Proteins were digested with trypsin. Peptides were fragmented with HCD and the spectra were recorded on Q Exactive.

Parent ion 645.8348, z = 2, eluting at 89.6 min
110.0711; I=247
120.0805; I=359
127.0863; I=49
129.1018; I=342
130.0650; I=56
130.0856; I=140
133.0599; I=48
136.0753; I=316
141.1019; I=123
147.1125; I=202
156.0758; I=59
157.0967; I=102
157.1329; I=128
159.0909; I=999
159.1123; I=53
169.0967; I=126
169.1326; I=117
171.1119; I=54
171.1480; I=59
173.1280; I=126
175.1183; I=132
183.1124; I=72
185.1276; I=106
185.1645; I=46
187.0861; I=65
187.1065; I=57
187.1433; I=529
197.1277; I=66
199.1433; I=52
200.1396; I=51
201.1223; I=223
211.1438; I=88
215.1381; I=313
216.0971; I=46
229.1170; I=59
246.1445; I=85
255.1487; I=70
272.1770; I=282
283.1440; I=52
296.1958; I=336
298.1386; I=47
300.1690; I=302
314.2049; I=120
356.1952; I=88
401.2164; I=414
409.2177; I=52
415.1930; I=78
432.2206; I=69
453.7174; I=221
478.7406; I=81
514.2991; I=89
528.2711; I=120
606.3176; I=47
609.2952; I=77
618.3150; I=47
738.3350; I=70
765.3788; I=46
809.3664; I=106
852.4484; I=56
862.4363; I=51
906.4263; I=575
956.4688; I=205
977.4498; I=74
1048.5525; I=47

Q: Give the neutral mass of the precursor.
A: First m/z − 1.00728, then × 2: 1289.655 Da.

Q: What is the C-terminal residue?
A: Arginine (R).

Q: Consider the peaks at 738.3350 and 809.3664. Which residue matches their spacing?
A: Measured gap 71.0314 versus residue mass 71.0371: a match to alanine (A).

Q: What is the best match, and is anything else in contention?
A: LSLAPAEAEFSR (very high)

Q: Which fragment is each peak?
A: 175.1183: y(1), 409.2177: y(3), 609.2952: y(5), 738.3350: y(6), 809.3664: y(7), 906.4263: y(8), 453.7174: y(8)++, 977.4498: y(9), 201.1223: b(2), 314.2049: b(3), 183.1124: b(2)-H2O, 296.1958: b(3)-H2O, 173.1280: a(2), 298.1386: int. PAE, 120.0805: imm(F)

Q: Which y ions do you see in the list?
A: y1, y3, y5, y6, y7, y8 and y9.

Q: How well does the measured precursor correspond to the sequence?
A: The theoretical value, m/z 645.8381, yields a relative error of -5.0 ppm.